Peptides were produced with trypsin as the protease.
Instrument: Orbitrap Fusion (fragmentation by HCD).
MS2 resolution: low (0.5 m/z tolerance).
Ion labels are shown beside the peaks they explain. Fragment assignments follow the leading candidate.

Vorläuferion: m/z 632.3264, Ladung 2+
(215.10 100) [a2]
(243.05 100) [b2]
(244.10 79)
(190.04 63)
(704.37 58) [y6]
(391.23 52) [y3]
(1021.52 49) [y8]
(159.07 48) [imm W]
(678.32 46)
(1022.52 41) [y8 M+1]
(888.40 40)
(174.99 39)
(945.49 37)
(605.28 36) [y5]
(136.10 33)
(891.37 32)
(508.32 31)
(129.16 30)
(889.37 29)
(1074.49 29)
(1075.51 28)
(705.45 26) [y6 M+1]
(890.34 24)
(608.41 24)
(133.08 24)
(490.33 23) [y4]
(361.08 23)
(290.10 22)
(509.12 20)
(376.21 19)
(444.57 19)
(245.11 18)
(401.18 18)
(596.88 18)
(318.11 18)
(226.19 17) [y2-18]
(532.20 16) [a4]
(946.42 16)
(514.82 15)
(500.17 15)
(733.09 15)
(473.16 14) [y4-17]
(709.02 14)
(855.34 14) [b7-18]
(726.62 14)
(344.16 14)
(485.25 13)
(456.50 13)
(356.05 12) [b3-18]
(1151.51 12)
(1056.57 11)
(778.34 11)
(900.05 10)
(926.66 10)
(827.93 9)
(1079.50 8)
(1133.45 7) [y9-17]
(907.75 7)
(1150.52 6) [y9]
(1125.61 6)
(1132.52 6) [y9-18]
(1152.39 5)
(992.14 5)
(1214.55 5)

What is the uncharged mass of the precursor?
It is 1262.638 Da, since (m/z − 1.00728) × 2 gives that value.

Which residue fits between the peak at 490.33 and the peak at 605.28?
The residue mass of aspartate (D) is 115.03, which matches the gap of 114.95.

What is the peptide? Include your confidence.
LEMWVDVFPK
Probability correct: 99%
Lower-ranked matches: n/a

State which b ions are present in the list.
b2.